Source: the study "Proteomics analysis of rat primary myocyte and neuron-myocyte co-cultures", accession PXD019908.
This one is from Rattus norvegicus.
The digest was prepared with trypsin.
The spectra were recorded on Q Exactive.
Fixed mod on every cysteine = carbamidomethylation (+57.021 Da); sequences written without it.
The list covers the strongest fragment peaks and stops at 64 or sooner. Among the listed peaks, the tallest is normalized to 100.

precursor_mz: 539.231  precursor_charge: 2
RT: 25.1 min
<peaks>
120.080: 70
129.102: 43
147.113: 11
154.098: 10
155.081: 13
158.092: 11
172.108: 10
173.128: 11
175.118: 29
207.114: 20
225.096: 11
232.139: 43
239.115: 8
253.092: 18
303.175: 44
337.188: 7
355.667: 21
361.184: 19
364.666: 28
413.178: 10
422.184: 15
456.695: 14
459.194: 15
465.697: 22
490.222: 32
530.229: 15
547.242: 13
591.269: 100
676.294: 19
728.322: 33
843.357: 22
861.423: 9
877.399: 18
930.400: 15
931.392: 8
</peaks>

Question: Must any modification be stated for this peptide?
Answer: Negative.

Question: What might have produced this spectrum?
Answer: FSDHTEEGR (very strong, 99%)

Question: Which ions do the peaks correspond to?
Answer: 591.27 [y_5] | 120.08 [immonium F] | 232.14 [y_2] | 728.32 [y_6] | 490.22 [y_4] | 175.12 [y_1] | 364.67 [y_6 2+] | 465.70 [y_8 2+] | 843.36 [y_7] | 355.67 [y_6-H2O 2+] | 207.11 [a_2] | 361.18 [y_3] | 253.09 [internal DH] | 530.23 [precursor-H2O 2+] | 930.40 [y_8] | 422.18 [y_7 2+] | 456.70 [y_8-H2O 2+] | 225.10 [internal DH-CO] | 158.09 [y_1-NH3] | 413.18 [y_7-H2O 2+] | 239.12 [internal HT]

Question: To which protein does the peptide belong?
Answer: Flavin-containing monooxygenase 3 (Fmo3, Q9EQ76), residues 43 to 51.

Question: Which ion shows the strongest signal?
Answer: The signal at m/z 591.269 corresponds to y_5, namely the last 5 residues (TEEGR), charge 1+.

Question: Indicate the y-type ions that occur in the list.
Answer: y1, y2, y3, y4, y5, y6, y7 and y8.